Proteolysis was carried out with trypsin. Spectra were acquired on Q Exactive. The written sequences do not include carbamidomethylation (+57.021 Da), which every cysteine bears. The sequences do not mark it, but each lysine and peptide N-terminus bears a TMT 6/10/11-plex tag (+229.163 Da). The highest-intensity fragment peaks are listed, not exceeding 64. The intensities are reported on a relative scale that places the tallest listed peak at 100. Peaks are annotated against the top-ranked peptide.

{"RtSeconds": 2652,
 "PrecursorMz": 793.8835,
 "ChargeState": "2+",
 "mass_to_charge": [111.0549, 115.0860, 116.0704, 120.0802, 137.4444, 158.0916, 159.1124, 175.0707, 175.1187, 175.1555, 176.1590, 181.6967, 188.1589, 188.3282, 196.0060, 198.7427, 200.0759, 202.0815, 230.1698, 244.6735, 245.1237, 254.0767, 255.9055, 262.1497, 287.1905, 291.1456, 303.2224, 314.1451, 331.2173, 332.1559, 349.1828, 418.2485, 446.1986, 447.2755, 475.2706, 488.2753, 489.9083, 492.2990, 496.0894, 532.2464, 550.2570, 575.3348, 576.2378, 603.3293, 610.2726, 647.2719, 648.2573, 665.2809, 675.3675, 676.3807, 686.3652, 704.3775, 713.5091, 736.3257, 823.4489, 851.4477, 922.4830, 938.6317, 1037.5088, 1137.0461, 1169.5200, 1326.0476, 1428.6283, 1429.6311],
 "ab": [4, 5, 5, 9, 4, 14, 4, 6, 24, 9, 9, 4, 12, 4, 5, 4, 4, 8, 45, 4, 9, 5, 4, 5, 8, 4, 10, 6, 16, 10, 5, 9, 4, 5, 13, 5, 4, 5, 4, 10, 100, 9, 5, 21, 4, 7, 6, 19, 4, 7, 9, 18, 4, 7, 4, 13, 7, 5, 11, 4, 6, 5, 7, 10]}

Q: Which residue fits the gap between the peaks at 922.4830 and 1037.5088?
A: The spacing comes out at 115.0258. That corresponds to asparagine (N) with deamidation, residue mass 115.0269.

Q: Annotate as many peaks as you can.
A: 120.0802 [imm F]; 158.0916 [y1-NH3]; 175.0707 [int(SS)]; 175.1187 [y1]; 202.0815 [int(SN)]; 230.1698 [cleaved tag]; 245.1237 [y2-NH3]; 262.1497 [y2]; 303.2224 [a1]; 331.2173 [b1]; 332.1559 [y3-NH3]; 349.1828 [y3]; 418.2485 [b2]; 446.1986 [y4-NH3]; 447.2755 [a3]; 475.2706 [b3]; 532.2464 [y5-H2O]; 550.2570 [y5]; 575.3348 [a4]; 603.3293 [b4]; 647.2719 [y6-H2O]; 648.2573 [y6-NH3]; 665.2809 [y6]; 676.3807 [a5]; 686.3652 [b5-H2O]; 704.3775 [b5]; 736.3257 [y7]; 823.4489 [a6]; 851.4477 [b6]; 922.4830 [b7]; 1037.5088 [b8]; 1169.5200 [y11]

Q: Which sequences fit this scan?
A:
* TSGQTFAN[Deamidated]SNSSR - 0.99

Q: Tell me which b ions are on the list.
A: b1, b2, b3, b4, b5, b6, b7 and b8.